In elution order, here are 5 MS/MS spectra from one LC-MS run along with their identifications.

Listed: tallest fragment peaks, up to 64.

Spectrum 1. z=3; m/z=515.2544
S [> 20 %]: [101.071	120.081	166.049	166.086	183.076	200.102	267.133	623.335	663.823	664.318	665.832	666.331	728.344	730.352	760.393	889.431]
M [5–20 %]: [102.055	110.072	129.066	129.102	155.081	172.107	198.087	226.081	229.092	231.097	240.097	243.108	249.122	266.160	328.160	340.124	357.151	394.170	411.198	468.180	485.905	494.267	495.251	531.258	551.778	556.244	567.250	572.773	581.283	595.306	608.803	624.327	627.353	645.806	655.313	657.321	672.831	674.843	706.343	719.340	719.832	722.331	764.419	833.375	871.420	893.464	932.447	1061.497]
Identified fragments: 166.086 -> y(1), 267.133 -> y(2), 495.251 -> y(4), 623.335 -> y(5), 760.393 -> y(6), 889.431 -> y(7), 551.778 -> y(9)^2+, 608.803 -> y(10)^2+, 672.831 -> y(11)^2+, 200.102 -> b(2), 328.160 -> b(3), 556.244 -> b(5), 655.313 -> b(6), 249.122 -> y(2)-H2O, 871.420 -> y(7)-H2O, 663.823 -> y(11)-H2O^2+, 664.318 -> y(11)-NH3^2+, 728.344 -> y(12)-NH3^2+, 183.076 -> b(2)-NH3, 172.107 -> a(2), 229.092 -> internal-NN, 231.097 -> internal-ET, 243.108 -> internal-QN, 266.160 -> internal-HK, 357.151 -> internal-QNN, 494.267 -> internal-VEHK, 101.071 -> imm Q, 102.055 -> imm E, 110.072 -> imm H, 120.081 -> imm F
Peptide: AQQNNVEHKVETF - 0.99

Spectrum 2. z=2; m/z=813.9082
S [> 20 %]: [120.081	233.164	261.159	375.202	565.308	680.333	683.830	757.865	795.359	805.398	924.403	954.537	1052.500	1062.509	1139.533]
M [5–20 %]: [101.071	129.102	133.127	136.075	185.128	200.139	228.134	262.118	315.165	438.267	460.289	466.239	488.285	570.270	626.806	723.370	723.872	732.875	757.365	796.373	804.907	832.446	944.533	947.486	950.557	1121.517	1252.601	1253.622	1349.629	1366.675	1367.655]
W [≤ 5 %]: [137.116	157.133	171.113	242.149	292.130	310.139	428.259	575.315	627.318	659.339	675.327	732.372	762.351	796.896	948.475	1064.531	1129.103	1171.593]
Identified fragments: 310.139 -> y(2), 466.239 -> y(3), 565.308 -> y(4), 680.333 -> y(5), 795.359 -> y(6), 924.403 -> y(7), 1052.500 -> y(8), 1139.533 -> y(9), 570.270 -> y(9)^2+, 1252.601 -> y(10), 626.806 -> y(10)^2+, 683.830 -> y(11)^2+, 757.365 -> y(12)^2+, 261.159 -> b(2), 375.202 -> b(3), 488.285 -> b(4), 575.315 -> b(5), 832.446 -> b(7), 947.486 -> b(8), 1062.509 -> b(9), 659.339 -> b(11)^2+, 723.370 -> b(12)^2+, 292.130 -> y(2)-H2O, 1121.517 -> y(9)-H2O, 1349.629 -> y(11)-NH3, 675.327 -> y(11)-NH3^2+, 233.164 -> a(2), 460.289 -> a(4), 804.907 -> prec-H2O^2+, 805.398 -> prec-NH3^2+, 200.139 -> internal-NL-CO, 228.134 -> internal-NL, 262.118 -> internal-FN, 315.165 -> internal-NLS, 101.071 -> imm Q, 120.081 -> imm F, 136.075 -> imm Y, 723.872 -> b(12)^2+ isotope, 757.865 -> y(12)^2+ isotope
Peptide: LFNLSKEDDVRQY - 0.99

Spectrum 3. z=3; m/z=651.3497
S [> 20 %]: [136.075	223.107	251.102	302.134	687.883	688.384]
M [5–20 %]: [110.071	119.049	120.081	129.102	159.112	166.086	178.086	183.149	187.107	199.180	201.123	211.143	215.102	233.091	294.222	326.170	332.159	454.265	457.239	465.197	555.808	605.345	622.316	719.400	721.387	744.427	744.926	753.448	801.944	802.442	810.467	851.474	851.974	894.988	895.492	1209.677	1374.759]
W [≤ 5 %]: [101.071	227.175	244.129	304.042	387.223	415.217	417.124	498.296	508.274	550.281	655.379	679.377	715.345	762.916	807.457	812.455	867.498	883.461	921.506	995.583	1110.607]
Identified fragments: 166.086 -> y(1), 508.274 -> y(4), 622.316 -> y(5), 721.387 -> y(6), 921.506 -> y(8), 1374.759 -> y(12), 687.883 -> y(12)^2+, 744.427 -> y(13)^2+, 801.944 -> y(14)^2+, 851.474 -> y(15)^2+, 894.988 -> y(16)^2+, 251.102 -> b(2), 465.197 -> b(4), 802.442 -> y(7)-H2O, 679.377 -> y(12)-NH3^2+, 233.091 -> b(2)-H2O, 332.159 -> b(3)-H2O, 223.107 -> a(2), 159.112 -> internal-SV-CO, 183.149 -> internal-IP-CO, 187.107 -> internal-SV, 201.123 -> internal-TV, 211.143 -> internal-IP, 215.102 -> internal-VD, 244.129 -> internal-DK, 302.134 -> internal-SVD, 326.170 -> internal-DIP, 415.217 -> internal-SVDI, 454.265 -> internal-PLDK, 457.239 -> internal-VNKD, 120.081 -> imm F, 136.075 -> imm Y, 688.384 -> y(12)^2+ isotope, 744.926 -> y(13)^2+ isotope, 851.974 -> y(15)^2+ isotope, 895.492 -> y(16)^2+ isotope
Peptide: YSVDIPLDKTVVNKDVF - 0.99

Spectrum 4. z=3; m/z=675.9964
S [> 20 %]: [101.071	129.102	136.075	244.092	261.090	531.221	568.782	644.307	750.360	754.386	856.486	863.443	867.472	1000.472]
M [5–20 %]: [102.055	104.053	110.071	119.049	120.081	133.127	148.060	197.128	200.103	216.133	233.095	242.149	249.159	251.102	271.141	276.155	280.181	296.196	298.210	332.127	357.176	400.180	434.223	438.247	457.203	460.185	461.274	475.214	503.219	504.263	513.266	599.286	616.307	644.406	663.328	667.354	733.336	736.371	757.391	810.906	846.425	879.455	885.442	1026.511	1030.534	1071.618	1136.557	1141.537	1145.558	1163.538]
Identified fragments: 148.060 -> y(1), 276.155 -> y(2), 434.223 -> y(4), 663.328 -> y(6), 750.360 -> y(7), 863.443 -> y(8), 1026.511 -> y(9), 1141.537 -> y(10), 261.090 -> b(2), 332.127 -> b(3), 460.185 -> b(4), 531.221 -> b(5), 644.307 -> b(6), 757.391 -> b(7), 885.442 -> b(8), 1000.472 -> b(9), 1163.538 -> b(10), 733.336 -> y(7)-NH3, 846.425 -> y(8)-NH3, 233.095 -> a(2), 616.307 -> a(6), 200.103 -> internal-AQ, 242.149 -> internal-LQ, 244.092 -> internal-QD, 271.141 -> internal-AQA, 298.210 -> internal-ALL, 357.176 -> internal-LQD, 400.180 -> internal-EAQA, 101.071 -> imm Q, 102.055 -> imm E, 104.053 -> imm M, 136.075 -> imm Y
Peptide: MEAQALLQDYISTQSAKE - 0.99

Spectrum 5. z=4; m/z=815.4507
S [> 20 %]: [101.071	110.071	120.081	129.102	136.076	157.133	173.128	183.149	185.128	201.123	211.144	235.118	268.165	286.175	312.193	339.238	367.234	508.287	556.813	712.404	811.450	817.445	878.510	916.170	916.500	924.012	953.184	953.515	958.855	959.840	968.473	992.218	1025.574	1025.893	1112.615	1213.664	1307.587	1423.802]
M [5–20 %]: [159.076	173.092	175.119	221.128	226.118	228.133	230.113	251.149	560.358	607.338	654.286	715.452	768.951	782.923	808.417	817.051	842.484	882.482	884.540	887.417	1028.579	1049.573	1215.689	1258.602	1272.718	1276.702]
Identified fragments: 175.119 -> y(1), 715.452 -> y(6), 878.510 -> y(7), 508.287 -> y(8)^2+, 1112.615 -> y(9), 556.813 -> y(9)^2+, 1213.664 -> y(10), 607.338 -> y(10)^2+, 1423.802 -> y(12), 712.404 -> y(12)^2+, 768.951 -> y(13)^2+, 842.484 -> y(14)^2+, 924.012 -> y(15)^2+, 1215.689 -> y(21)^2+, 882.482 -> y(23)^3+, 916.170 -> y(24)^3+, 958.855 -> y(25)^3+, 1025.574 -> y(27)^3+, 185.128 -> b(2), 286.175 -> b(3), 1028.579 -> y(17)-H2O^2+, 268.165 -> b(3)-H2O, 367.234 -> b(4)-H2O, 157.133 -> a(2), 173.092 -> internal-AT, 173.128 -> internal-TV-CO, 183.149 -> internal-LP-CO, 201.123 -> internal-TV, 211.144 -> internal-LP, 228.133 -> internal-VQ, 230.113 -> internal-QT, 235.118 -> internal-PH, 312.193 -> internal-PIT, 101.071 -> imm Q, 110.071 -> imm H, 120.081 -> imm F, 136.076 -> imm Y, 916.500 -> y(24)^3+ isotope
Peptide: IATVQTSQGLADKVYFLPITPHYVTQVIR - 0.99

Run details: This one is from Homo sapiens. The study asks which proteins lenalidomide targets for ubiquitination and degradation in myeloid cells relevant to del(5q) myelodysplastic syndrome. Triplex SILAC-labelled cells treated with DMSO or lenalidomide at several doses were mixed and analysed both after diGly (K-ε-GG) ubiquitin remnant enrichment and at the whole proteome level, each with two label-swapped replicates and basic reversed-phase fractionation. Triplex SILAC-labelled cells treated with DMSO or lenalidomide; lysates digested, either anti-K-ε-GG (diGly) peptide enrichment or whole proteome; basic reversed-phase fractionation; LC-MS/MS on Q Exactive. Conditions of this sample: extract: whole proteome; method: triplex SILAC (light/medium/heavy), basic reversed-phase fractionation, Q Exactive; silac mix: light lenalidomide 1 uM, medium lenalidomide 10 uM, heavy DMSO; fraction: 09. The method of fragmentation was HCD.